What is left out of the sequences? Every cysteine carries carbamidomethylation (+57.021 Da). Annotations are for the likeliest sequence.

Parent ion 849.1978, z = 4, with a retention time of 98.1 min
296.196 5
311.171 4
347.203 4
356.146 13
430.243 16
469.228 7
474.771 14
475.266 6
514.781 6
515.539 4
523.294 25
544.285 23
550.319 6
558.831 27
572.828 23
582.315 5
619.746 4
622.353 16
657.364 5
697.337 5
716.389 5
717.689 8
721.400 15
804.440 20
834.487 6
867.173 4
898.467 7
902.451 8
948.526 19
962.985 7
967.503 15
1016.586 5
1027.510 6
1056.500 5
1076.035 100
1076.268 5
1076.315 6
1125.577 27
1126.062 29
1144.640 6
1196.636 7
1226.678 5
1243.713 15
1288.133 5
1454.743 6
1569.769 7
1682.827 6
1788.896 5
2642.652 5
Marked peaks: internal-PVV 296.196, internal-NPV 311.171, internal-PEE 356.146, y4 430.243, internal-PEEL 469.228, b8++ 474.771, b9-NH3++ 514.781, b9++ 523.294, y5 544.285, b10++ 572.828, internal-PEELI 582.315, b11++ 622.353, y6 657.364, internal-PEELID 697.337, y18+++ 717.689, b6 721.400, y7 804.440, b7 834.487, y15++ 898.467, b8 948.526, y16++ 962.985, y8 967.503, y17++ 1027.510, y18++ 1076.035, y19++ 1125.577, b10 1144.640, y10 1196.636, b11-NH3 1226.678, b11 1243.713, y12 1454.743, y13 1569.769, y14 1682.827
Match: NIKEHVINPVVPEELIDEETKYFINPTGR (confidence 0.99)
Modified residues: none
Molecular formula: C153H241N39O48
Theoretical neutral mass: 3392.7616 Da
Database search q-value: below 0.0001
Organism: Bacillus subtilis
Stretches of unproven order: N1-V6, T20-K21, P26-R29

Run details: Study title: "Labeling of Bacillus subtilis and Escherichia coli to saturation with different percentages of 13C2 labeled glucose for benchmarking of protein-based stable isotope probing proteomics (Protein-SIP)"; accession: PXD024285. Species in the dataset: Escherichia coli and Bacillus subtilis subsp. subtilis 6051-HGW. Recorded for this sample: strain: ATCC 6051; material: cells; medium: Bacillus minimal medium with glucose; treatment: glucose-2-13C labeling; dose: 0% 13C2 glucose (natural abundance). Proteins were digested with trypsin. The fragmentation method was HCD, and the measurements were made on Q Exactive Plus.